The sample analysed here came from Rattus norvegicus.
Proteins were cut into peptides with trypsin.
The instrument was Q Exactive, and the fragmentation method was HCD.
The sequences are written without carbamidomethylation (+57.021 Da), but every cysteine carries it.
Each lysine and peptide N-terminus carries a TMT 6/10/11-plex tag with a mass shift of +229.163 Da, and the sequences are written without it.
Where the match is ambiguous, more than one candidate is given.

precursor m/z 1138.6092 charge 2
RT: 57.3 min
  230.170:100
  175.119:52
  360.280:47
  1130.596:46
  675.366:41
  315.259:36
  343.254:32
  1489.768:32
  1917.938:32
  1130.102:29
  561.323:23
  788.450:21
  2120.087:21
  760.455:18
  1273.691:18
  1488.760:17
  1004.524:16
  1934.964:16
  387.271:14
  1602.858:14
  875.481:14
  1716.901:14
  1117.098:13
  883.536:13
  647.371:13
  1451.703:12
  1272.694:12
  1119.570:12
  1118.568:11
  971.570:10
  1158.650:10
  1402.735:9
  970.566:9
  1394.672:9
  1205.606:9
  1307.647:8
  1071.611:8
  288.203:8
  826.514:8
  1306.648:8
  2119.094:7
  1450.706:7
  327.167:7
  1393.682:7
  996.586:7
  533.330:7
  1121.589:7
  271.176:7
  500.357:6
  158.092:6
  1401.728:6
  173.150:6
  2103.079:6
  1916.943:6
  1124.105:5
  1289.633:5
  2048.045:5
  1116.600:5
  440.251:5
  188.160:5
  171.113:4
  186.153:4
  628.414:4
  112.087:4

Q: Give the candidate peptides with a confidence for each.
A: IW[Dioxidation]NLSENSTSGPTQLVLR (90%)

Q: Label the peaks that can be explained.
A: y1 175.119; y2 288.203; y3 387.271; y4 500.357; y5 628.414; y7 826.514; y8 883.536; y9 970.566; y10 1071.611; y11 1158.650; y12 1272.694; y13 1401.728; y14 1488.760; b1 343.254; b2 561.323; b3 675.366; b4 788.450; b5 875.481; b6 1004.524; b7 1118.568; b8 1205.606; b9 1306.648; b10 1393.682; b11 1450.706; y1-NH3 158.092; y2-NH3 271.176; y17-NH3 1916.943; a1 315.259; a2 533.330; a3 647.371; a4 760.455; p-NH3++ 1130.102; internal-PTQ 327.167; internal-PTQL 440.251; imm(R-NH3) 112.087; cleaved tag 230.170; y9 13C 971.570; b7 13C 1119.570; p-NH3++ 13C 1130.596; y12 13C 1273.691; b9 13C 1307.647; y13 13C 1402.735; b11 13C 1451.703

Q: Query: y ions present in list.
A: y1, y2, y3, y4, y5, y7, y8, y9, y10, y11, y12, y13 and y14.

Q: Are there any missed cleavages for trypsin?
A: Count: 0.

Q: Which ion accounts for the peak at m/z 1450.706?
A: The peak at m/z 1450.706 is the ion b11, which here means the first 11 residues (IWNLSENSTSG), charge 1+.

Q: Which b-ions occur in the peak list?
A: b1, b2, b3, b4, b5, b6, b7, b8, b9, b10 and b11.